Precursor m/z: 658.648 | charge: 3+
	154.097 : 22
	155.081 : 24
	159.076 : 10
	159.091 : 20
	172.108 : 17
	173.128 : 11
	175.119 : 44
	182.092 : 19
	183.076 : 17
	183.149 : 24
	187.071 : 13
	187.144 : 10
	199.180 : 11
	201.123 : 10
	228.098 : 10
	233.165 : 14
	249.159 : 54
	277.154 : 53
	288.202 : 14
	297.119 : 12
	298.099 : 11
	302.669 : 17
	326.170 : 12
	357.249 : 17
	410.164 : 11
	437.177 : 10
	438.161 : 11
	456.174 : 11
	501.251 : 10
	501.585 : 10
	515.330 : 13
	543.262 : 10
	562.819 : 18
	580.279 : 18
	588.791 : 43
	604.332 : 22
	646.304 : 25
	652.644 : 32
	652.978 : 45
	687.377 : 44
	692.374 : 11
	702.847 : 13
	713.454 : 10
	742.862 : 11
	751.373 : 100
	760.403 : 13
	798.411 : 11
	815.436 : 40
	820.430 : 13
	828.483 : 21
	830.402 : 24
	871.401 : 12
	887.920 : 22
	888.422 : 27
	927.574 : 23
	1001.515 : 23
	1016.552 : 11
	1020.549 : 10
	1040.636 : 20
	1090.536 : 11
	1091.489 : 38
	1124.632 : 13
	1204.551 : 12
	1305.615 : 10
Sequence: QADGTPIDQTVEDSWRR
How sure: high, 99%
Chemical formula: C82H128N26O31 | Theoretical neutral mass: 1972.9239 Da | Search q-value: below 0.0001 | Source protein: Vitamin B12-dependent ribonucleotide reductase (SPO3194, Q5LNK9) | Precursor neutral mass: 1972.922 Da
Peak labels: [(175.119, "y1"), (604.332, "y4"), (302.669, "y4^2"), (588.791, "y9^2"), (646.304, "y10^2"), (702.847, "y11^2"), (751.373, "y12^2"), (830.402, "y14^2"), (887.920, "y15^2"), (580.279, "y9-17^2"), (742.862, "y12-17^2"), (182.092, "b2-18"), (183.076, "b2-17"), (297.119, "b3-18"), (298.099, "b3-17"), (456.174, "b5-17"), (172.108, "a2"), (652.644, "prec-18^3"), (652.978, "prec-17^3"), (159.076, "int(GT)"), (173.128, "int(TV-28)"), (187.071, "int(AD)"), (201.123, "int(TV)"), (326.170, "int(PID)"), (159.091, "Imm-W"), (888.422, "y15^2 13C")]

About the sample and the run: Species in the dataset: Alteromonas macleodii and Ruegeria pomeroyi DSS-3. Sample conditions: strain: DSS-3; material: cells; medium: glucose + acetate. The sample was digested using trypsin. Data acquired on Orbitrap Fusion.